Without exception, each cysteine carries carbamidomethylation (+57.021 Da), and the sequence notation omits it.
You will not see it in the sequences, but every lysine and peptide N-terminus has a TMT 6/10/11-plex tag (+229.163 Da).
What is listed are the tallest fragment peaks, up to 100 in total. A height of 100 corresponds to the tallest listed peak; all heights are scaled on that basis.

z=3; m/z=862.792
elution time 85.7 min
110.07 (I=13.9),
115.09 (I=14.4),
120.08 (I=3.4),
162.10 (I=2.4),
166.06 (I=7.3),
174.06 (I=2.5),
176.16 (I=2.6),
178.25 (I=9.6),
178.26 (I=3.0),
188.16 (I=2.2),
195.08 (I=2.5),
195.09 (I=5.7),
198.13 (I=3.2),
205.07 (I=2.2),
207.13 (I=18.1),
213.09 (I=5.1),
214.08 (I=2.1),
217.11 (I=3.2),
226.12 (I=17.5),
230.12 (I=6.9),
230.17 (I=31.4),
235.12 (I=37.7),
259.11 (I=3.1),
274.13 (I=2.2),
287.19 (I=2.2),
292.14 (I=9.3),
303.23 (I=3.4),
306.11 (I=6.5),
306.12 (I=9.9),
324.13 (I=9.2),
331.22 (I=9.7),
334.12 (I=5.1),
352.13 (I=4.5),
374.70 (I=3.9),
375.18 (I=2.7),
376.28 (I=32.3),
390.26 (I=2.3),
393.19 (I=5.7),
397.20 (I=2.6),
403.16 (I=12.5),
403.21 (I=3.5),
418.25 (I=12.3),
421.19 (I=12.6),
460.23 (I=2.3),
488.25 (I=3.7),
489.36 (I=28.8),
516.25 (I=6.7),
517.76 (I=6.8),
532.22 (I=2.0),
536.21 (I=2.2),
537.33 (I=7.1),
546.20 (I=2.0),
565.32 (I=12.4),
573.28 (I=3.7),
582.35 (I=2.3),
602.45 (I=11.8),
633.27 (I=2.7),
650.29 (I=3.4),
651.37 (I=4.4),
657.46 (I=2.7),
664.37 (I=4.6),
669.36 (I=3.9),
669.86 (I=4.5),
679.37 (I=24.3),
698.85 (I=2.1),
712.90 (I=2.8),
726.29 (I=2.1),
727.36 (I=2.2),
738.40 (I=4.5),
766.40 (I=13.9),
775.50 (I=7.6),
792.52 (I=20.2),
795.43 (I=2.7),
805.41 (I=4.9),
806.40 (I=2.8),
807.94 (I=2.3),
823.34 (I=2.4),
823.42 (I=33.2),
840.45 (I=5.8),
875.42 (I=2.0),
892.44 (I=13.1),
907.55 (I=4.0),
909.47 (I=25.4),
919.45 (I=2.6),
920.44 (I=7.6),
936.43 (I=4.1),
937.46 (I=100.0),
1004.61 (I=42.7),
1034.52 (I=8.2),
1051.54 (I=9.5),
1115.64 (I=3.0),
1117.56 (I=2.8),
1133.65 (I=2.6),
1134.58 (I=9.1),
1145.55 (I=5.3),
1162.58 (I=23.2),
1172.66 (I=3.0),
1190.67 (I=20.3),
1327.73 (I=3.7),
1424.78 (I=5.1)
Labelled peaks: 110.07 = imm(H), 120.08 = imm(F), 195.09 = internal-HG, 198.13 = internal-PQ-CO, 207.13 = internal-PH-CO, 213.09 = internal-PD, 226.12 = internal-PQ, 230.17 = tag ion, 235.12 = internal-PH, 259.11 = internal-NSG, 292.14 = internal-PHG, 303.23 = a1, 306.11 = internal-DW[Trp->Kynurenin], 306.12 = internal-HGE-H2O, 324.13 = internal-HGE, 331.22 = b1, 376.28 = y1, 390.26 = a2, 403.16 = internal-PDW[Trp->Kynurenin], 418.25 = b2, 421.19 = internal-PHGE, 460.23 = internal-PQPH, 489.36 = y2, 516.25 = internal-PDW[Trp->Kynurenin]I, 537.33 = a3, 565.32 = b3, 602.45 = y3, 633.27 = internal-PHGEPD, 651.37 = a4, 664.37 = y9++, 679.37 = b4, 698.85 = b11++, 712.90 = y10++, 727.36 = b12++, 738.40 = a5, 766.40 = b5, 775.50 = y4-NH3, 792.52 = y4, 795.43 = a6, 805.41 = b6-H2O, 806.40 = b6-NH3, 823.42 = b6, 907.55 = y5, 909.47 = a7, 919.45 = b7-H2O, 920.44 = b7-NH3, 937.46 = b7, 1004.61 = y6, 1034.52 = b8, 1115.64 = y7-H2O, 1133.65 = y7, 1134.58 = a9, 1145.55 = b9-NH3, 1162.58 = b9, 1172.66 = y8-H2O, 1190.67 = y8, 1327.73 = y9, 1424.78 = y10
Candidate: TSFNSGNPQPHGEPDW[Trp->Kynurenin]IIK [0.90]
Modifications: oxidation to kynurenine on W16 | Theoretical neutral mass: 2585.3280 Da | Matched intensity: 81% | Bonds covered: 18 of 18 | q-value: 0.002 | Protein's organism: Desulfitobacterium hafniense | Order taken from the database: none

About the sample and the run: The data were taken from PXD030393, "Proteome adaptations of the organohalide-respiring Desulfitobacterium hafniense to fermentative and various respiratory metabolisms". Sample origin: Desulfitobacterium hafniense DCB-2. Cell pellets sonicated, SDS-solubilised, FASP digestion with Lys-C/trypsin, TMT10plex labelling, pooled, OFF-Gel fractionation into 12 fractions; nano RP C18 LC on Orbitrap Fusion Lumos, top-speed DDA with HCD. Experimental condition: strain: DCB-2; material: cells; extract: OFF-Gel peptide fraction; fraction: 05. Proteins were subjected to digestion with trypsin. Recorded with HCD fragmentation (instrument: Orbitrap Fusion Lumos).